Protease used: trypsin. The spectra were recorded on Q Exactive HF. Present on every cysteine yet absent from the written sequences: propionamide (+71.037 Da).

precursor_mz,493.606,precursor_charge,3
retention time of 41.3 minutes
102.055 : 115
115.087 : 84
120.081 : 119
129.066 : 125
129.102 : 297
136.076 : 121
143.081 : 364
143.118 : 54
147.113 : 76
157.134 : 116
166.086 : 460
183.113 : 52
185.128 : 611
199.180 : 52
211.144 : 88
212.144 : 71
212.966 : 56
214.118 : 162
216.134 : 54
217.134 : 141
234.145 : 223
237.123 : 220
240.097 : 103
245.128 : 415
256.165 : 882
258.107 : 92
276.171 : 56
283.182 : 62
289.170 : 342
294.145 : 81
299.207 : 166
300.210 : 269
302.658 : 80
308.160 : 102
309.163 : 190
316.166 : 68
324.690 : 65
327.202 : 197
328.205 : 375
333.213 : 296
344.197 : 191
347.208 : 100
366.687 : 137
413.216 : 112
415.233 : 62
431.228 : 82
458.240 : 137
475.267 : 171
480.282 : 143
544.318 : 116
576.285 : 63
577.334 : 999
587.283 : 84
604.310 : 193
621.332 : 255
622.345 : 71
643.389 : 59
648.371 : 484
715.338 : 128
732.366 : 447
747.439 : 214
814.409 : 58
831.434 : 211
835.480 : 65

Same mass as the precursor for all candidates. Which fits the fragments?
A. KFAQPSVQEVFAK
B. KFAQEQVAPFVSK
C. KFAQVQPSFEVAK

The answer is KFAQEQVAPFVSK, option B. Matched b and y ions stand at 5 for A, 17 for B and 4 for C.

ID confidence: 99%
Interpreted peaks:
mz,ion
147.113,y1+
234.145,y2+
333.213,y3+
480.282,y4+
577.334,y5+
289.170,y5++
648.371,y6+
324.690,y6++
747.439,y7+
276.171,b2+
347.208,b3+
475.267,b4+
604.310,b5+
302.658,b5++
732.366,b6+
366.687,b6++
831.434,b7+
129.102,y1-H2O+
216.134,y2-H2O+
458.240,b4-NH3+
587.283,b5-NH3+
294.145,b5-NH3++
715.338,b6-NH3+
814.409,b7-NH3+
217.134,int. PF-CO
240.097,int. QE-H2O
245.128,int. PF
258.107,int. QE
316.166,int. APF
344.197,int. PFV
415.233,int. VAPF
431.228,int. PFVS
102.055,imm. E
120.081,imm. F